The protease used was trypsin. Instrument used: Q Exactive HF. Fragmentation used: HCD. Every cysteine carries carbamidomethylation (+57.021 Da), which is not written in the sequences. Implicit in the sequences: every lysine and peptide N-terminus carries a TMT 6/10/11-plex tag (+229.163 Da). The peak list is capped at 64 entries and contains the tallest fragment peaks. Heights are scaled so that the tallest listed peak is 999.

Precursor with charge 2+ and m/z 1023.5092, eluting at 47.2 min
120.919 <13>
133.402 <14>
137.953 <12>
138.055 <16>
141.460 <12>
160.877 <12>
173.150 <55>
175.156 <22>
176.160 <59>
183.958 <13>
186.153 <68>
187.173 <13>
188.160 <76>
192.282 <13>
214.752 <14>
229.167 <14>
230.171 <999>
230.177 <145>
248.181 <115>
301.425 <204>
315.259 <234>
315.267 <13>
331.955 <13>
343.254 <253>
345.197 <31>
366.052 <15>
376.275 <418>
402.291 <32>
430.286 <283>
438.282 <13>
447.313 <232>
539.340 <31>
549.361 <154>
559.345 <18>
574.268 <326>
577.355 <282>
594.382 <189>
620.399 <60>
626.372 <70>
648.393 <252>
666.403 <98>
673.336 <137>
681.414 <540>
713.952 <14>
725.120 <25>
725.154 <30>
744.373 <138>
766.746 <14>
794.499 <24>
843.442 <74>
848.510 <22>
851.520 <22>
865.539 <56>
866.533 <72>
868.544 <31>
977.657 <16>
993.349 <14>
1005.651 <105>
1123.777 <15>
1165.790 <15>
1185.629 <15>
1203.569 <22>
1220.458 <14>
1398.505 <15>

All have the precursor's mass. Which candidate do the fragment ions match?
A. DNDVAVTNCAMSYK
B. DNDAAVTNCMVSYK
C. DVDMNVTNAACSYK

A fits best. The b and y ion matches total 9 for A, 5 for B and 5 for C.

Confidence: 0.99
Ions assigned: 230.171 = cleaved tag; 345.197 = b(1); 376.275 = y(1); 539.340 = y(2); 574.268 = b(3); 626.372 = y(3); 673.336 = b(4); 744.373 = b(5); 843.442 = b(6); 1203.569 = y(8)